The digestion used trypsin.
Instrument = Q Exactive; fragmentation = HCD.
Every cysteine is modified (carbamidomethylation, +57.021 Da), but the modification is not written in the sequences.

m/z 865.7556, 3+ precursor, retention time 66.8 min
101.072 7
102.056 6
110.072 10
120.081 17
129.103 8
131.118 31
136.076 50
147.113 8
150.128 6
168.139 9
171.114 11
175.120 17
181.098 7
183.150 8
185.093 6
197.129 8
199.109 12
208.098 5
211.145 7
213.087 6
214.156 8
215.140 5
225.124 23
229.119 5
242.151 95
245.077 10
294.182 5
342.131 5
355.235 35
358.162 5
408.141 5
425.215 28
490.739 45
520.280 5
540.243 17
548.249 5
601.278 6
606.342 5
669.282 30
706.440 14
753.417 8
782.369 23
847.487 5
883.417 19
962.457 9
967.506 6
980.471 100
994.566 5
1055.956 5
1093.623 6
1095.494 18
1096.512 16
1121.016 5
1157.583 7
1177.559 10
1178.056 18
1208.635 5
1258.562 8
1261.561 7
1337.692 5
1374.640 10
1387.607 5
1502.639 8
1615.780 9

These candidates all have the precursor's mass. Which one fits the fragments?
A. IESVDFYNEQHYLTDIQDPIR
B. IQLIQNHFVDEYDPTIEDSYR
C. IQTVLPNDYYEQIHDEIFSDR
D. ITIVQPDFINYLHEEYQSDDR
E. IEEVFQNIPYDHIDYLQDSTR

The answer is IQLIQNHFVDEYDPTIEDSYR, option B.

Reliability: 0.99
Explained peaks: imm(Q) at 101.072 | imm(E) at 102.056 | imm(H) at 110.072 | imm(F) at 120.081 | imm(Y) at 136.076 | PT-CO internal at 171.114 | y1 at 175.120 | PT-H2O internal at 181.098 | DP-CO internal at 185.093 | TI-H2O internal at 197.129 | PT internal at 199.109 | DP internal at 213.087 | a2 at 214.156 | TI internal at 215.140 | b2-NH3 at 225.124 | b2 at 242.151 | DE internal at 245.077 | b3 at 355.235 | IED internal at 358.162 | DEY internal at 408.141 | y3 at 425.215 | y8^2 at 490.739 | y4 at 540.243 | y9^2 at 548.249 | y5 at 669.282 | y6 at 782.369 | b7 at 847.487 | y7 at 883.417 | y8-H2O at 962.457 | y8 at 980.471 | y17-NH3^2 at 1055.956 | b9 at 1093.623 | y9 at 1095.494 | y18^2 at 1121.016 | y19^2 at 1177.559 | y19^2 iso1 at 1178.056 | b10 at 1208.635 | y10 at 1258.562 | b11 at 1337.692 | y11 at 1387.607 | y12 at 1502.639 | b13 at 1615.780